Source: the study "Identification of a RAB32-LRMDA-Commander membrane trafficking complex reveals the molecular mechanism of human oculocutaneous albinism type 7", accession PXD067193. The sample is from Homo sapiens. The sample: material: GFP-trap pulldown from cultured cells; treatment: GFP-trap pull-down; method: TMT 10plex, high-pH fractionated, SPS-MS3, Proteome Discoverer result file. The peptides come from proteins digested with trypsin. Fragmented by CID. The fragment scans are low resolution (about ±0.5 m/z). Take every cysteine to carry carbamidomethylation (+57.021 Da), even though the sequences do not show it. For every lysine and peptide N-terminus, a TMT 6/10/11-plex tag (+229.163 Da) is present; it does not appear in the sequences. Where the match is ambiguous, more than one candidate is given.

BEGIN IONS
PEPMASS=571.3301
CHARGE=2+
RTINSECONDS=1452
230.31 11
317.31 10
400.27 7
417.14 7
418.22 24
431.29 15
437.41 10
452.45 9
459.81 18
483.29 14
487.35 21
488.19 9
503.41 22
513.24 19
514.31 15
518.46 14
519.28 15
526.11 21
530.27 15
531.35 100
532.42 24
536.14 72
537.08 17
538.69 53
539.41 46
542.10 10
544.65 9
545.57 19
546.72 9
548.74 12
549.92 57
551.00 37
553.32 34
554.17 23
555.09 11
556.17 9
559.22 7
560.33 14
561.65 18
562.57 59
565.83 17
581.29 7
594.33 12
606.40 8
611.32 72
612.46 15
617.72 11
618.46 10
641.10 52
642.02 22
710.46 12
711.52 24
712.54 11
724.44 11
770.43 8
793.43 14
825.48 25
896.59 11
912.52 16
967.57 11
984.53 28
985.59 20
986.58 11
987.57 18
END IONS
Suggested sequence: STLPPGNAR, secure, 99%
Molecular formula: C46[13C]4H85N14[15N]O15
Monoisotopic mass: 1140.6454 Da
Mass error: +0.2 ppm
Intensity explained: 31%
Bond coverage: 6 of 8
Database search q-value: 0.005
Source protein: Negative regulator of P-body association (NBDY, A0A0U1RRE5)
Position in protein: 11-19
Taxon: Homo sapiens
What each peak is: y4 = 417.14, y6 = 611.32, y7 = 724.44, y8 = 825.48, b1 = 317.31, b2 = 418.22, b3 = 531.35, b7 = 896.59, b8 = 967.57, y6-NH3 = 594.33, b3-H2O = 513.24, a3 = 503.41, parent-H2O++ = 562.57, b3 13C = 532.42, y6 13C = 612.46